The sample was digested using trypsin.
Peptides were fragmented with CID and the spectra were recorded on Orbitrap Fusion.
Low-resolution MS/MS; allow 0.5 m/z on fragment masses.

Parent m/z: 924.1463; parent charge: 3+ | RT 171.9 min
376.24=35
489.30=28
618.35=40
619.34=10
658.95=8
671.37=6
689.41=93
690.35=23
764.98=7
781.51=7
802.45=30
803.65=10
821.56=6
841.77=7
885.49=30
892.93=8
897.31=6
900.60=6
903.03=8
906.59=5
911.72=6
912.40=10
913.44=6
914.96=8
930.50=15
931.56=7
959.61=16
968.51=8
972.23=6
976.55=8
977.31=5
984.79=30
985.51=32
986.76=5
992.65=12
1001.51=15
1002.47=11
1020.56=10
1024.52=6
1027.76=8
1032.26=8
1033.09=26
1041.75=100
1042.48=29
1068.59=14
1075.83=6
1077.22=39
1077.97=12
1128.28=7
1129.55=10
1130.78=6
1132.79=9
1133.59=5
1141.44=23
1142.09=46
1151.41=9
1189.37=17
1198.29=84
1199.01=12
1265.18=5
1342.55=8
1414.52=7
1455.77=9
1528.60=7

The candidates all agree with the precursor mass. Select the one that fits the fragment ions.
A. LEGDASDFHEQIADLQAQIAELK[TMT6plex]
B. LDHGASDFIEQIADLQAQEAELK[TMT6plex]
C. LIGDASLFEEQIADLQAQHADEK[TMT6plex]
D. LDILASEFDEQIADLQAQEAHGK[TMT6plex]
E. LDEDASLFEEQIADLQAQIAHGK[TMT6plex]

Answer: A (LEGDASDFHEQIADLQAQIAELK[TMT6plex]).

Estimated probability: 0.99
Peaks accounted for: 376.24 y1, 489.30 y2, 618.35 y3, 619.34 y3 13C, 671.37 y4-H2O, 689.41 y4, 690.35 y4 13C, 764.98 b14++, 802.45 y5, 803.65 y5 13C, 821.56 b15++, 885.49 b16++, 930.50 y6, 931.56 y6 13C, 959.61 y15-H2O++, 968.51 y15++, 972.23 b9, 984.79 b18++, 1001.51 y7, 1002.47 y7 13C, 1033.09 y16-H2O++ or b19-NH3++, 1042.48 y16++, 1077.22 b20++, 1129.55 y8, 1141.44 b21++, 1198.29 b22++, 1342.55 b12, 1528.60 b14